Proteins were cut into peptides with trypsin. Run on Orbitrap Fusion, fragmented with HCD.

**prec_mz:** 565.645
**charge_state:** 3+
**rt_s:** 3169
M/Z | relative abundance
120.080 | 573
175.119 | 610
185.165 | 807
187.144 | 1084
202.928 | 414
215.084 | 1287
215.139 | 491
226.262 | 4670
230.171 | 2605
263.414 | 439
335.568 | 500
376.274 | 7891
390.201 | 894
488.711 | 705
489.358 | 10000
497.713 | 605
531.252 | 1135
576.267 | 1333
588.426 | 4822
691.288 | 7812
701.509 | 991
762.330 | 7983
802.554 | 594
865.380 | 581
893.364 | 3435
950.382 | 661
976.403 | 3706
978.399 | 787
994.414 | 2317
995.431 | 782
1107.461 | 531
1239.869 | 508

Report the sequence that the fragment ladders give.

The precursor ion (m/z 565.645, charge 3+) has a neutral mass of 1693.913 Da.

y ladder from the C-terminus, baseline water + proton = 19.018:
y1 376.274: +357.256 = K(+229.16)
y2 489.358: +113.084 = L/I
y3 588.426: +99.068 = V
y4 701.509: +113.083 = L/I
y5 802.554: +101.045 = T
Step from the last y ion to MH+: 892.37 = a gap (residues unknown)

We read the b series from the N-terminus, starting from a proton (1.007):
b1 390.201: +389.194 = C(+57.02) with the terminal +229.16
b? 576.267: +186.066 = tentatively W, or A + D, or E + G, order unknown
b? 691.288: +115.021 = D
b? 762.330: +71.042 = A
b? 893.364: +131.034 = M
b? 994.414: +101.050 = T

So far the sequence reads (tmt)-C(cam)[186.066 Da]DAMTLVLK(tmt), with masses in place of the unread parts. L is written for L/I.

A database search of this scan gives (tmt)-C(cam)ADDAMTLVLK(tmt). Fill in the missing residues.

Gap 186.066 -> AD (186.064)
Whole peptide: calculated 1693.915 Da, measured 1693.913.

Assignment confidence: almost certain
Peaks accounted for: y(1) at 376.274, y(2) at 489.358, y(3) at 588.426, y(4) at 701.509, y(5) at 802.554, b(1) at 390.201, b(3) at 576.267, b(4) at 691.288, b(5) at 762.330, b(6) at 893.364, b(7) at 994.414, b(7)-H2O at 976.403, int. TL-CO at 187.144, int. TL at 215.139, tag ion at 230.171